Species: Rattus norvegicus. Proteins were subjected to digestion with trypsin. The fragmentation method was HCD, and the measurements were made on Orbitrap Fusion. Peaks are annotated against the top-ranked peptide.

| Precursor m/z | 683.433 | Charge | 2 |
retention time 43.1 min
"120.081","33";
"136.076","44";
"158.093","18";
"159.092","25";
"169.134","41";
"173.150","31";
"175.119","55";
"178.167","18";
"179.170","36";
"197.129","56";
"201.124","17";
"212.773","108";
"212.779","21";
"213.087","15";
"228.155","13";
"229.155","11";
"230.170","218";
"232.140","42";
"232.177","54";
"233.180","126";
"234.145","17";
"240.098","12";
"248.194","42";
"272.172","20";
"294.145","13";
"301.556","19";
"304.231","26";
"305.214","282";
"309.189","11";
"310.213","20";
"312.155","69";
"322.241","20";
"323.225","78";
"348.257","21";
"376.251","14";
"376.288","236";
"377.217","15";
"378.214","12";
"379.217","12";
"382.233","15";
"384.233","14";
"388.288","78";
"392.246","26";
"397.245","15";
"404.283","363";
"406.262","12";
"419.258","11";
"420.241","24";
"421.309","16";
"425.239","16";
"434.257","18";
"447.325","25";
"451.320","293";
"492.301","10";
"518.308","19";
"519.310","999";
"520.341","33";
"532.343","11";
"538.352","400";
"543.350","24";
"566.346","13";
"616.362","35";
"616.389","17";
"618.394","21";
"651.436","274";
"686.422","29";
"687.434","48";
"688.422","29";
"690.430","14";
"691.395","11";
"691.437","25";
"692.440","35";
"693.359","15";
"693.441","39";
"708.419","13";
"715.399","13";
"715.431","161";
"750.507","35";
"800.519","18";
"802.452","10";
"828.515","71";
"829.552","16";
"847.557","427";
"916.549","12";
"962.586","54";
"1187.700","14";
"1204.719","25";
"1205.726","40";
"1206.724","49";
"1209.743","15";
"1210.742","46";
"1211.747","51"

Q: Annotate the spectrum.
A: 169.134: int(VP-28); 197.129: int(VP); 201.124: int(LS); 305.214: cleaved tag; 310.213: int(PVL); 392.246: a1; 397.245: int(PVLS); 420.241: b1; 451.320: y1; 519.310: b2; 520.341: y2-18; 538.352: y2; 616.362: b3; 651.436: y3; 687.434: a4; 715.431: b4; 750.507: y4; 800.519: a5; 828.515: b5; 829.552: y5-18; 847.557: y5

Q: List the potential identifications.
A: [TMTpro]-DVPVLSK[TMTpro] (prob. 99%)

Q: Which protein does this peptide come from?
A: M-phase inducer phosphatase 2 (Cdc25b, P48966), residues 339 to 345 (shared; other genes: 1).